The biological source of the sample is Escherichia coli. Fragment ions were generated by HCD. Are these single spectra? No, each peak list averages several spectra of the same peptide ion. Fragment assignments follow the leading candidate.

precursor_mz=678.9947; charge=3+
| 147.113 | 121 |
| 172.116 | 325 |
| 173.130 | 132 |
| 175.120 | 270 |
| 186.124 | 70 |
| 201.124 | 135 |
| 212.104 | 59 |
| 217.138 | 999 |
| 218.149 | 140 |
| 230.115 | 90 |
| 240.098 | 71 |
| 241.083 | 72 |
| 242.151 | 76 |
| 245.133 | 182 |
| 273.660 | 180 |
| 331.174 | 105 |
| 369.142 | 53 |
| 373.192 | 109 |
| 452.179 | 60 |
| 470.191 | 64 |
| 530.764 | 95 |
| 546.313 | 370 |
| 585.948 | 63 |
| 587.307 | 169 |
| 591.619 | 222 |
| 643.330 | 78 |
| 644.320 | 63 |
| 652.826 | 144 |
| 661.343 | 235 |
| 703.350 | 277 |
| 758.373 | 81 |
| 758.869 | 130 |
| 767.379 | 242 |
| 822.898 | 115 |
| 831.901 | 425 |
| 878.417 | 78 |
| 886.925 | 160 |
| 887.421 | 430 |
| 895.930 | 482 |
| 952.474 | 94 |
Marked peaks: y1 (175.120) | y5 (546.313) | y5++ (273.660) | y6 (661.343) | y6++ (331.174) | y10++ (530.764) | y11++ (587.307) | y12++ (652.826) | y13++ (703.350) | y14++ (767.379) | y15++ (831.901) | y16++ (895.930) | y17++ (952.474) | b2 (245.133) | b3 (373.192) | y6-H2O (643.330) | y6-NH3 (644.320) | y14-NH3++ (758.869) | y15-H2O++ (822.898) | y16-H2O++ (886.925) | y16-NH3++ (887.421) | a2 (217.138) | int. QT-H2O (212.104) | int. QT (230.115) | int. IQ (242.151)
Candidates:
#1 MIQEQTMLNVADN(+0.98)SGARR (high, 98%)
Modified residues: deamidation on N13
Molecular formula: C81H139N27O30S2
Calculated monoisotopic mass: 2033.9623 Da
Protein's organism: Escherichia coli
Stretches of unproven order: N9-D12, S14-R17